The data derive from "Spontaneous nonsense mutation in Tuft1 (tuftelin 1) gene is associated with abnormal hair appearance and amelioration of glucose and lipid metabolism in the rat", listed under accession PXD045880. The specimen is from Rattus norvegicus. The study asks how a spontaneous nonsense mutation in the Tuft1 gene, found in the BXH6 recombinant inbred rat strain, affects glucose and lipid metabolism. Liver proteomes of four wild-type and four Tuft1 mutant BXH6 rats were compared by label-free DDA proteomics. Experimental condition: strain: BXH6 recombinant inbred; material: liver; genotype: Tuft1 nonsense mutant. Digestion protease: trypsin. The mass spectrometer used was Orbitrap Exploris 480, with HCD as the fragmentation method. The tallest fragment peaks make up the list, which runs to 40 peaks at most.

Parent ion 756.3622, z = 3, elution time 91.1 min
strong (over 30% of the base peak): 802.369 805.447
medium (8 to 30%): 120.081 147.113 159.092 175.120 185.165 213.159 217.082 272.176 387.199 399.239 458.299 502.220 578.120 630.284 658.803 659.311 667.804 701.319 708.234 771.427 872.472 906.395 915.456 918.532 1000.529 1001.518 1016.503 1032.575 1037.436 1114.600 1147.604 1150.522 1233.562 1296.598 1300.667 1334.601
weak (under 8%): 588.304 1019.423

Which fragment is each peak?
y1 at 175.12; y3 at 387.20; y4 at 502.22; y5 at 630.28; y6 at 701.32; y7 at 802.37; y8 at 915.46; y9 at 1016.50; b9 at 906.40; b10 at 1037.44; b11 at 1150.52; b10-H2O at 1019.42; b12-H2O at 1233.56; b13-H2O at 1334.60; b13-H2O(2+) at 667.80

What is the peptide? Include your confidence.
1. (pyro)-QEEGLHAGTMLTTLTAQDPDR	near certain, 99%

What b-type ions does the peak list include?
b9, b10 and b11.

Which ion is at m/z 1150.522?
m/z 1150.522 = b11; the first 11 residues (QEEGLHAGTML), charge 1+.

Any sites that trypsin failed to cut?
No.